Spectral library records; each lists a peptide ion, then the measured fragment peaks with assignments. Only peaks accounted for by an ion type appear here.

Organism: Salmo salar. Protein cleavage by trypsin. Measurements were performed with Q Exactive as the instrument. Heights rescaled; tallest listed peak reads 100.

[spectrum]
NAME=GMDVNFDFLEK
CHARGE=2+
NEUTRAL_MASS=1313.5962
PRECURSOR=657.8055
189.069,65% b(2)+
276.155,29% y(2)+
304.096,100% b(3)+
377.144,36% int(NFD)
389.239,30% y(3)+
410.170,15% int(FDF)
524.214,17% int(NFDF)
536.308,48% y(4)+
651.336,32% y(5)+
798.404,39% y(6)+
912.447,71% y(7)+
1011.512,25% y(8)+
1126.550,33% y(9)+
Posterior probability: 0.99